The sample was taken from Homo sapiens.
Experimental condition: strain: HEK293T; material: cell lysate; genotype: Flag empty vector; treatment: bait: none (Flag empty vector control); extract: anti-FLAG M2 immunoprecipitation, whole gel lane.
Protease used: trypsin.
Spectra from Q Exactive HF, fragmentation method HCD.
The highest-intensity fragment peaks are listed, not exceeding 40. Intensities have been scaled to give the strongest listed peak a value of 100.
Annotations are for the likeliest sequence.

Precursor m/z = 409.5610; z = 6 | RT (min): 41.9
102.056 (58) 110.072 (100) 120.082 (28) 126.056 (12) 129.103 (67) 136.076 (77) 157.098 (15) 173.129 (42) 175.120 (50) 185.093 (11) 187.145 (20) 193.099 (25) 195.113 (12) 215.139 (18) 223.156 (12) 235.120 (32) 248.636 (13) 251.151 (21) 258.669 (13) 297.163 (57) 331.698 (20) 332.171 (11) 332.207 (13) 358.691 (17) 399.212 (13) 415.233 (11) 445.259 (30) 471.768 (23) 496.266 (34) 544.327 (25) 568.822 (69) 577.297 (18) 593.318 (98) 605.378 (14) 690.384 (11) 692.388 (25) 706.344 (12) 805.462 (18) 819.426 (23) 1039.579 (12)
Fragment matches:
y(1) 175.120
y(3) 399.212
y(4) 496.266
y(4)^2 248.636
y(5) 593.318
y(5)^2 297.163
y(6) 692.388
y(7) 805.462
y(8)^2 471.768
y(9) 1039.579
y(10)^2 568.822
b(6) 690.384
b(7) 819.426
int. PS-CO 157.098
int. PS 185.093
int. PP 195.113
int. HL-CO 223.156
int. PH 235.120
int. HL 251.151
int. PPH 332.171
int. LPPH 445.259
int. PPHLV 544.327
imm(E) 102.056
imm(H) 110.072
imm(Y) 136.076
Peptide call: IKLDGYELPSSLPPHLVPPSHR
ID confidence: 98%
Runners-up: none close
Modified residues: none | Chemical formula: C113H178N30O31 | Monoisotopic mass: 2451.3274 Da | Precursor error: -2.1 ppm | Cleavages seen: 11 of 21 | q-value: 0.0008 | Protein: EH domain-containing protein 4 (EHD4, Q9H223) | Position in protein: 513-534 | Organism: Homo sapiens